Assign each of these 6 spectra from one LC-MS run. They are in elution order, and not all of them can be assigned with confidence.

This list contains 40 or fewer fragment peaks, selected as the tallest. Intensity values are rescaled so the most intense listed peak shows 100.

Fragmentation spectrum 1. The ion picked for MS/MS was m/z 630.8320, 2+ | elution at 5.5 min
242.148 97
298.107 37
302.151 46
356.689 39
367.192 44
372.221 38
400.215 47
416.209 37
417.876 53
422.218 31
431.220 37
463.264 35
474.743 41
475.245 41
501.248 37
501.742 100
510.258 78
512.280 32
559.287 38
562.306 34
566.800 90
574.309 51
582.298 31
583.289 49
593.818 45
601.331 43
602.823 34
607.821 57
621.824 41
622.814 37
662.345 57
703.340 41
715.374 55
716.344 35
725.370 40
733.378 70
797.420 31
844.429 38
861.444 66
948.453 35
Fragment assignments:
m/z 501.74: y10-NH3²⁺
m/z 242.15: b3
m/z 566.80: y11²⁺
m/z 510.26: y10²⁺
m/z 733.38: y7
m/z 861.44: y8
m/z 662.35: y6
m/z 715.37: y7-H2O
m/z 400.22: b5
m/z 593.82: y12-NH3²⁺
m/z 367.19: y7²⁺
m/z 474.74: y9²⁺
m/z 475.25: y9²⁺ M+1
m/z 621.82: prec-H2O²⁺
m/z 372.22: a5
m/z 844.43: y8-NH3
m/z 431.22: y8²⁺
m/z 501.25: y10-H2O²⁺
m/z 416.21: internal-ATKD
m/z 716.34: y7-NH3
m/z 948.45: y9
m/z 422.22: y8-H2O²⁺
m/z 582.30: b7-NH3
Suggested sequence: GALASQATKDGKN
P(correct): 95%
Calculated monoisotopic mass: 1259.6470 Da
Bonds covered: 6 of 12
Protein: 26S proteasome non-ATPase regulatory subunit 4 (Psmd4, O35226)

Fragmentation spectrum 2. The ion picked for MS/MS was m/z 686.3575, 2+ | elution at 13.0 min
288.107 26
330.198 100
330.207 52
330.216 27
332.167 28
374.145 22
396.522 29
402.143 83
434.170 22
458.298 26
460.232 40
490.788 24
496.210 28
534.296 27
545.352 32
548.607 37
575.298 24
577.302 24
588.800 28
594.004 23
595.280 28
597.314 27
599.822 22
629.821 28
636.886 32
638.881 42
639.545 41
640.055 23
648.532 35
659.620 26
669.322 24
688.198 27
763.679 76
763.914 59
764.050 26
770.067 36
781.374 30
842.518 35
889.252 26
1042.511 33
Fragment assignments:
m/z 402.14: b3
m/z 330.21: y3
m/z 842.52: y7
m/z 1042.51: b8
m/z 534.30: y9-NH3²⁺
m/z 288.11: b2
m/z 458.30: y4
m/z 599.82: y10²⁺
m/z 374.15: a3
Suggested sequence: [Acetyl]-MNNQKQQKPTL
P(correct): 45%

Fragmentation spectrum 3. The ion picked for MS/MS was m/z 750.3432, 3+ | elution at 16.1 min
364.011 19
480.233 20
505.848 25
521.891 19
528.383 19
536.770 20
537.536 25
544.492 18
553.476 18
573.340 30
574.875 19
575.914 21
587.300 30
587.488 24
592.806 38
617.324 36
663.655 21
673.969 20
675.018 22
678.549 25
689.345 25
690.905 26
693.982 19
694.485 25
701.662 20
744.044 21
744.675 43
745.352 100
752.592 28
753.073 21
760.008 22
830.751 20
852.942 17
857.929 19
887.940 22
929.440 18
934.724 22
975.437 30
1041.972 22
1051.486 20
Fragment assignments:
m/z 745.35: b14²⁺
m/z 744.68: prec-NH3³⁺
m/z 975.44: y17²⁺
m/z 587.30: b10²⁺
m/z 536.77: b9²⁺
m/z 1051.49: b19²⁺
m/z 480.23: b8²⁺
m/z 857.93: b16²⁺
Suggested sequence: GLEDERKMLTGSGDPKEEEE
P(correct): 90%
Calculated monoisotopic mass: 2248.0165 Da
Bonds covered: 7 of 19
Protein: Cytochrome b-c1 complex subunit 6, mitochondrial (Uqcrh, P99028)

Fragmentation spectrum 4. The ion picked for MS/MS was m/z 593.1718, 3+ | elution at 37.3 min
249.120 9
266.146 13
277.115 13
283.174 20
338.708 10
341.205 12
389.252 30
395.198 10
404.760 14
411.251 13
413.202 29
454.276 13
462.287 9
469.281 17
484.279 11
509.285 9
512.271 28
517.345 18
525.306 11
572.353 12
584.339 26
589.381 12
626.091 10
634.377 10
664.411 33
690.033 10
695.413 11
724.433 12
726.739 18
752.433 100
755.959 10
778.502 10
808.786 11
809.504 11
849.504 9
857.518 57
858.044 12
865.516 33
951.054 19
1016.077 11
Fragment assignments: -
Suggested sequence: unassigned

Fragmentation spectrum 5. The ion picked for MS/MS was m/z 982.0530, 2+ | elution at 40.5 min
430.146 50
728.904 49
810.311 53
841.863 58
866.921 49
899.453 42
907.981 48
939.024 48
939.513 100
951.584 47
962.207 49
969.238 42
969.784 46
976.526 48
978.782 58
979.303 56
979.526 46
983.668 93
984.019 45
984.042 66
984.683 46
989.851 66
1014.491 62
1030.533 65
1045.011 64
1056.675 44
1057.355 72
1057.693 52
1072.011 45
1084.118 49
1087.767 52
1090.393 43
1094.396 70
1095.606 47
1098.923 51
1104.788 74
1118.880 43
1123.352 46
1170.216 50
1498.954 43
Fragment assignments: -
Suggested sequence: none found

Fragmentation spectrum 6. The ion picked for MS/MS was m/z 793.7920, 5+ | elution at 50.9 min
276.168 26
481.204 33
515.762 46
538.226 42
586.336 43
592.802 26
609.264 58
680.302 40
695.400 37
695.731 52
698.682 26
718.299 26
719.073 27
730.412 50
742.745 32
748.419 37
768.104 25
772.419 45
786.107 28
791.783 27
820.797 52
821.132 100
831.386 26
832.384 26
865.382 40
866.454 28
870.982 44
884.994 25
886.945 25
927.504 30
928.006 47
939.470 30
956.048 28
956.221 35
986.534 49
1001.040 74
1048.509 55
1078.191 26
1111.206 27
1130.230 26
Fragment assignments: -
Suggested sequence: no confident match

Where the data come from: Material from Mus musculus was analysed. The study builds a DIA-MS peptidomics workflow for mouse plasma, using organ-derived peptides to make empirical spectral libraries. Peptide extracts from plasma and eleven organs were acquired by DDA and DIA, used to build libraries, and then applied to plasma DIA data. Keep in mind that nobody digested this sample with a protease before measuring it. MS/MS acquired on timsTOF HT.